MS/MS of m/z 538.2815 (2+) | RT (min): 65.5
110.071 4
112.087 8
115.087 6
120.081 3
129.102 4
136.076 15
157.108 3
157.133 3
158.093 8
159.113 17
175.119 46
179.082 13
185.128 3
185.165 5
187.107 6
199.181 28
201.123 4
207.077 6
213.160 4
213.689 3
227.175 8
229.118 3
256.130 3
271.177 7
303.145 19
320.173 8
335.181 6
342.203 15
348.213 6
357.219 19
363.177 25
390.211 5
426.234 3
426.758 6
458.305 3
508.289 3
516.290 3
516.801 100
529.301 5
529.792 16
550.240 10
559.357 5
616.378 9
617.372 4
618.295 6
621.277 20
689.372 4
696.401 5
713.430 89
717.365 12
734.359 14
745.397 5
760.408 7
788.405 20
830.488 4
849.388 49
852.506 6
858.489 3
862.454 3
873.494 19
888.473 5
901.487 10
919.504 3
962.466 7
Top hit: IIDLAC(cam)GTGR, probability 50%; or LIDIAC(cam)GTGR, probability 50%
Leucine and isoleucine cannot be told apart here.
Fragment ions under the best match: {"175.12": "y1", "390.21": "y4", "550.24": "y5", "621.28": "y6", "734.36": "y7", "849.39": "y8", "962.47": "y9", "227.18": "b2", "342.20": "b3", "157.11": "y1-H2O", "158.09": "y1-NH3", "199.18": "a2", "112.09": "imm(R-NH3)"}

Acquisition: Organism: Dreissena rostriformis bugensis. Conditions of this sample: material: digestive gland. Proteins were cut into peptides with trypsin. Tandem mass spectra were obtained on Q Exactive HF-X.